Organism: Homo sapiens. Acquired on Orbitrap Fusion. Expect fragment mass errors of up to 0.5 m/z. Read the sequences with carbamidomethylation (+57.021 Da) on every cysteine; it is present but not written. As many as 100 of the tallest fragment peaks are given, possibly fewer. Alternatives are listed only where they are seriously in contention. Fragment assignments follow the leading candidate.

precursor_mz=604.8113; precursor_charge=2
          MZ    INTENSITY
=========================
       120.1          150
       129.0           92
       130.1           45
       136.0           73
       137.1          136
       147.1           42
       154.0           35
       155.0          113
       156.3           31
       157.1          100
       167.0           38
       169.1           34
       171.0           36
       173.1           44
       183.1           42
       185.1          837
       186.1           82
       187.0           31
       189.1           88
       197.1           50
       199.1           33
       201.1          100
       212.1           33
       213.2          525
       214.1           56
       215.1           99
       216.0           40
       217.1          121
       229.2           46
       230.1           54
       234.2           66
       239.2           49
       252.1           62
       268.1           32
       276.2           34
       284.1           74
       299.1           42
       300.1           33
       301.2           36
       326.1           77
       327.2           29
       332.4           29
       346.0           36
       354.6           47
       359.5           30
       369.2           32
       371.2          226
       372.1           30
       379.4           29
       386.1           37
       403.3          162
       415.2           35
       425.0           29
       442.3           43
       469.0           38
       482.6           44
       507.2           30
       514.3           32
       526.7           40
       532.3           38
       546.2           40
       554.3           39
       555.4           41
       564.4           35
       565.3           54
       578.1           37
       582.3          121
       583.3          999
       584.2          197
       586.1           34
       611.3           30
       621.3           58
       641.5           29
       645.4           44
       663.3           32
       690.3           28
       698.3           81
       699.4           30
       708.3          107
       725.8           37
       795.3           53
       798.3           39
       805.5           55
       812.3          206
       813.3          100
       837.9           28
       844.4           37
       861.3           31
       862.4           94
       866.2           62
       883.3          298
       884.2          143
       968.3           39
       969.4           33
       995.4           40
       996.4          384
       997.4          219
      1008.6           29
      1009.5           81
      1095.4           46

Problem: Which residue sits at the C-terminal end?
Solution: Residue: arginine (R).

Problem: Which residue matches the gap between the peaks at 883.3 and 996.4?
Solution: The match is leucine or isoleucine (L/I): gap 113.1, residue mass 113.1.

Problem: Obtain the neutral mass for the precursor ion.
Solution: Computed: 1207.608 Da. Method: (m/z − 1.00728) × 2.

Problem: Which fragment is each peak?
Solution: 185.1 y1+ +R[Label:13C(6)15N(4)], 371.2 y3+ +AD, 583.3 y5+ +PD, 698.3 y6+ +D, 812.3 y7+ +N, 883.3 y8+ +A, 996.4 y9+ +L, 213.2 b2+ +IV, 565.3 y5-H2O+, 795.3 y7-NH3+, 369.2 a4+, 372.1 y3+ isotope, 584.2 y5+ isotope, 699.4 y6+ isotope, 813.3 y7+ isotope, 884.2 y8+ isotope, 997.4 y9+ isotope

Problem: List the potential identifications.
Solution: IVLANDPDADR[Label:13C(6)15N(4)]
Confidence: 99%